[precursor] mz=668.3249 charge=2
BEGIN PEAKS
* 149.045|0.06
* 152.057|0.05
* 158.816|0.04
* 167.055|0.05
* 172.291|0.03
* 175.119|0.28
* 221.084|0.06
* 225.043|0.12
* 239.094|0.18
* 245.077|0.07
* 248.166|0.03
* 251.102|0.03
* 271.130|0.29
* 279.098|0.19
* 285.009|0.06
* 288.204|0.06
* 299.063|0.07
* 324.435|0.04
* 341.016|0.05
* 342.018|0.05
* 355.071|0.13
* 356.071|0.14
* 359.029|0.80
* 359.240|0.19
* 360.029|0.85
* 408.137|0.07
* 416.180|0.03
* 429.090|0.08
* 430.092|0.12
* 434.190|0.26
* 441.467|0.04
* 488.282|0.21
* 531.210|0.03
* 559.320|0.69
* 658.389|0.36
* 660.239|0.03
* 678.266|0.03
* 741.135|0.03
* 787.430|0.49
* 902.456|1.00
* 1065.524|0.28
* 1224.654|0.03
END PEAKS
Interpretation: [Formyl]-ELYDEVAEALR (medium, 80%)
Measured neutral mass: 1334.635 Da
Fragment assignments: y1 175.12 | y2 288.20 | y3 359.24 | y4 488.28 | y5 559.32 | y6 658.39 | y7 787.43 | y8 902.46 | y9 1065.52 | b2 271.13 | b3 434.19 | b5 678.27 | b3-H2O 416.18 | b4-H2O 531.21 | internal DE 245.08 | internal YD-CO 251.10 | internal YD 279.10

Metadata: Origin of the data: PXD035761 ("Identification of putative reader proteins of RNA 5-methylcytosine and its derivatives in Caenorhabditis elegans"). The material is from Caenorhabditis elegans. Sample details: material: whole worm lysate, RNA bait pulldown; time: gravid adult; medium: NGM plates with E. coli HB101. Digested with trypsin. The experiment used Q Exactive as its mass spectrometer. Peaks come from MaxQuant's processed lists, in which most multiply charged fragments are given as 1+.